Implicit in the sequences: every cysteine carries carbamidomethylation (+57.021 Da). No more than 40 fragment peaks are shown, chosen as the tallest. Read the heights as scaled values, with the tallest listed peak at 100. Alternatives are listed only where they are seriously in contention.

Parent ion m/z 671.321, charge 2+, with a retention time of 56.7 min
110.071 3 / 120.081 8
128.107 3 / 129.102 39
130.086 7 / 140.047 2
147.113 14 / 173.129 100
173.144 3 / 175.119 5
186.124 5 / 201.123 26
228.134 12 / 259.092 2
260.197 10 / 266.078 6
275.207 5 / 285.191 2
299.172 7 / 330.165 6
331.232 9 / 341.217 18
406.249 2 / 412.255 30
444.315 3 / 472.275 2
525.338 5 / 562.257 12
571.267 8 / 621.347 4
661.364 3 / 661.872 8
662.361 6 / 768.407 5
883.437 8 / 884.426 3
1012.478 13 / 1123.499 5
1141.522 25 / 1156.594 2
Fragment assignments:
147.113: y1
275.207: y2
406.249: y3
621.347: y5
768.407: y6
883.437: y7
1012.478: y8
1141.522: y9
571.267: y9^2
201.123: b2
330.165: b3
129.102: y1-18
130.086: y1-17
1123.499: y9-18
562.257: y9-18^2
173.129: a2
259.092: int EE
120.081: imm. F
Assignment: SIEEDFNTMKK, probability 99%
Molecular formula: C57H92N14O21S | Calculated mass: 1340.6282 Da | Share of listed intensity explained: 66% | Observed mass: 1340.627 Da

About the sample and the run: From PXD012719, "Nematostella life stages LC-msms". Species: Nematostella vectensis. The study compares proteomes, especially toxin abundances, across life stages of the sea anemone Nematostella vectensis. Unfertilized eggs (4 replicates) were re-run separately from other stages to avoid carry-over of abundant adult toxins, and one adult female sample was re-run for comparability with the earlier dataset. Proteolysis: trypsin. The spectra come from Q Exactive, and fragmentation was by HCD.